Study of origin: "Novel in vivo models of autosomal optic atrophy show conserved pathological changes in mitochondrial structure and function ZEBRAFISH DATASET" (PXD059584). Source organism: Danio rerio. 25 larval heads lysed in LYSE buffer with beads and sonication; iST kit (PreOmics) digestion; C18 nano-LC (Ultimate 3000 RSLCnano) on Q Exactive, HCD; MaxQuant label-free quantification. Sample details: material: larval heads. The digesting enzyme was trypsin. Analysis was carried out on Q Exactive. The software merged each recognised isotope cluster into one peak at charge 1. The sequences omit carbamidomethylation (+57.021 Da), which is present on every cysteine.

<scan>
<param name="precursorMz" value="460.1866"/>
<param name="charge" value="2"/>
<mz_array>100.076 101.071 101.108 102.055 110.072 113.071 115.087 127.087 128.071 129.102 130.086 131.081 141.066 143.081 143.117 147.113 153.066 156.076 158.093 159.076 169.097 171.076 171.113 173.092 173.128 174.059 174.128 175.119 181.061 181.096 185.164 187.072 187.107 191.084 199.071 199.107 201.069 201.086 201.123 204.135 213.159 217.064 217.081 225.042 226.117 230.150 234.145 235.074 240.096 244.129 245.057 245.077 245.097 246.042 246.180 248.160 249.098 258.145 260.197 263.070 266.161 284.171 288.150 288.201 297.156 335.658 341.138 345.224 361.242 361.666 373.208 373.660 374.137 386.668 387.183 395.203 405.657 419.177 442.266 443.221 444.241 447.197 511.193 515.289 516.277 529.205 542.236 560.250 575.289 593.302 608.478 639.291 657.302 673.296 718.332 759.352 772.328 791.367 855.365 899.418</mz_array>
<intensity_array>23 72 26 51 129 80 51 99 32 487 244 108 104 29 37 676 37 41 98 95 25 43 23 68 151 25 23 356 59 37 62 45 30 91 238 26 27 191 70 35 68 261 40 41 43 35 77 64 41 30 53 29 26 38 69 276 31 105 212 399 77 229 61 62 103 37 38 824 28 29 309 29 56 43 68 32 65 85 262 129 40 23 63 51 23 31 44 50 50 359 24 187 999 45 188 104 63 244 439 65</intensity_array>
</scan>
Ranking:
1. M(ox)DPM(ox)EHK: 0.99
Modifications: oxidation on M1 and oxidation on M4
Calculated mass: 918.3575 Da
Share of listed intensity explained: 39%
Cleavages seen: 5 of 6
From protein: Beta-crystallin B1 (crybb1, Q6DGZ8)
Species: Danio rerio
Stretches of unproven order: M4-E5
Explained peaks:
657.30,y5
147.11,y1
129.10,y1-H2O
263.07,b2
593.30,y5-CH4SO
130.09,y1-NH3
199.07,b2-CH4SO
284.17,y2
639.29,y5-H2O
110.07,immonium H
266.16,y2-H2O
235.07,a2
511.19,internal-PM(ox)EH
772.33,y6
374.14,internal-PM(ox)E
245.06,b2-H2O
102.06,immonium E
560.25,y4
542.24,y4-H2O
386.67,y6 2+
395.20,y3-H2O
101.11,immonium K